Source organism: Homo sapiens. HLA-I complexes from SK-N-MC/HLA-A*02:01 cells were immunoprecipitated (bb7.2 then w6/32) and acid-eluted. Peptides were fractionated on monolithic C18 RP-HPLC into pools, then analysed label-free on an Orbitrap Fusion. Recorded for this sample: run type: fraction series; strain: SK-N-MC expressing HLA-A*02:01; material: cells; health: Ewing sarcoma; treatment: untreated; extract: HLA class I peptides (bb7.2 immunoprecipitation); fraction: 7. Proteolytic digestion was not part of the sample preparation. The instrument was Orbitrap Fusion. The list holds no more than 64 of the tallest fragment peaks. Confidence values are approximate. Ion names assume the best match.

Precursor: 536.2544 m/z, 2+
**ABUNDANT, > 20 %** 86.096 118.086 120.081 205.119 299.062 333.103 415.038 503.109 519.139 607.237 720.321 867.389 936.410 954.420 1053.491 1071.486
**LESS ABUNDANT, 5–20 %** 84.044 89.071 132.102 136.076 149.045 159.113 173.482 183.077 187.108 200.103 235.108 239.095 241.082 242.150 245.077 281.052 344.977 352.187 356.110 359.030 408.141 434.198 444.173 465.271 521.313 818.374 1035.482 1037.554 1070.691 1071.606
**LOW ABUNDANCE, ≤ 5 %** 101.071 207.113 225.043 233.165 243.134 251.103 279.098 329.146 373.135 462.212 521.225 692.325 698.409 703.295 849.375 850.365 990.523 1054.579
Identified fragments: 118.086 (y1+ +V) | 205.119 (y2+ +S) | 352.187 (y3+ +F) | 465.271 (y4+ +L) | 200.103 (b2+ +AQ) | 329.146 (b3+ +E) | 444.173 (b4+ +D) | 607.237 (b5+ +Y) | 720.321 (b6+ +L) | 867.389 (b7+ +F) | 954.420 (b8+ +S) | 187.108 (y2-H2O+) | 183.077 (b2-NH3+) | 703.295 (b6-NH3+) | 849.375 (b7-H2O+) | 850.365 (b7-NH3+) | 936.410 (b8-H2O+) | 692.325 (a6+) | 207.113 (int. FS-CO) | 235.108 (int. FS) | 245.077 (int. ED) | 251.103 (int. DY-CO) | 279.098 (int. DY) | 373.135 (int. QED) | 408.141 (int. EDY) | 521.225 (int. EDYL) | 84.044 (immonium E-H2O) | 86.096 (immonium L/I) | 101.071 (immonium Q) | 120.081 (immonium F) | 136.076 (immonium Y)
Candidate peptides:
1) AQEDYLFSV (confident)
Modifications: none | Calculated mass: 1070.4920 Da | Precursor error: +2.1 ppm | Neutral mass: 1070.494 Da | Stretches of unproven order: A1-Q2